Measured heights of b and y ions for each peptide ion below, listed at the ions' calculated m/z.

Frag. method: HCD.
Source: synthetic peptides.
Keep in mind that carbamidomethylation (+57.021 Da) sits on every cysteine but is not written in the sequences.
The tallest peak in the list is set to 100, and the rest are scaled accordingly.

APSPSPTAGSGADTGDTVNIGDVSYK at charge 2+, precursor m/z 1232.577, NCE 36
- 147.113   44 y1
- 169.097   40 b2
- 256.129   41 b3
- 310.176   59 y2
- 353.182   11 b4
- 397.208   97 y3
- 440.214   24 b5
- 496.277   72 y4
- 537.267   2 b6
- 611.304   23 y5
- 638.314   13 b7
- 668.325   100 y6
- 709.352   15 b8
- 766.373   5 b9
- 781.409   37 y7
- 853.405   5 b10
- 895.452   52 y8
- 910.427   7 b11
- 981.464   8 b12
- 994.520   12 y9
- 1012.974   6 y21++
- 1095.568   18 y10
- 1096.491   15 b13
- 1105.016   2 y23++
- 1210.595   5 y11
- 1254.560   2 b15
- 1267.616   12 y12
- 1368.664   13 y13
- 1470.634   4 b17
- 1483.691   8 y14
- 1554.728   4 y15
- 1611.750   7 y16
- 1698.782   4 y17
- 1755.803   7 y18
- 1826.840   3 y19
- 1927.888   2 y20

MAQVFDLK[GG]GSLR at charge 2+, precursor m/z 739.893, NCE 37
- 175.119   13 y1
- 203.085   15 b2
- 288.203   4 y2
- 331.143   52 b3
- 375.235   4 y3
- 394.243   1 y6++
- 430.212   5 b4
- 432.257   29 y4
- 525.291   3 y8++
- 674.394   24 y5
- 787.478   54 y6
- 902.505   49 y7
- 1049.574   100 y8
- 1148.642   44 y9
- 1276.701   7 y10
- 1347.738   4 y11

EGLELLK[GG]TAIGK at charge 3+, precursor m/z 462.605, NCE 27
- 147.113   8 y1
- 187.071   4 b2
- 194.631   1 y4++
- 204.134   54 y2
- 245.155   4 y5++
- 300.155   5 b3
- 317.218   39 y3
- 366.224   62 y6++
- 388.255   34 y4
- 422.766   44 y7++
- 429.198   4 b4
- 479.308   23 y8++
- 489.303   100 y5
- 542.282   6 b5
- 543.830   4 y9++
- 600.372   3 y10++
- 628.882   2 y11++
- 655.366   3 b6
- 731.441   20 y6
- 844.525   7 y7
- 957.609   2 y8

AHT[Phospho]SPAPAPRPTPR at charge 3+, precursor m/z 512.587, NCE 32
- 175.119   5 y1
- 209.103   93 b2
- 362.217   2 y6++
- 390.117   6 b3
- 446.262   10 y8++
- 470.272   5 y4
- 477.149   3 b4
- 481.780   3 y9++
- 530.307   73 y10++
- 573.823   100 y11++
- 645.239   4 b6
- 664.330   4 y12++
- 891.516   2 y8

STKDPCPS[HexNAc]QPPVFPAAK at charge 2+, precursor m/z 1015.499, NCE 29
- 147.113   3 y1
- 189.087   1 b2
- 218.150   13 y2
- 289.187   2 y3
- 317.182   10 b3
- 386.240   80 y4
- 432.209   100 b4
- 529.262   5 b5
- 533.308   29 y5
- 689.292   30 b6
- 729.429   7 y7
- 826.482   98 y8
- 1341.705   9 y11
- 1598.788   8 y13

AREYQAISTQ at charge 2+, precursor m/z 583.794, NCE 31
- 147.076   99 y1
- 248.124   56 y2
- 324.659   5 b5++
- 335.156   21 y3
- 357.188   2 b3
- 360.177   14 b6++
- 416.719   3 b7++
- 448.240   2 y4
- 460.235   5 b8++
- 519.277   2 y5
- 520.251   4 b4
- 648.310   22 b5
- 719.347   62 b6
- 832.431   100 b7
- 919.463   36 b8
- 1020.511   21 b9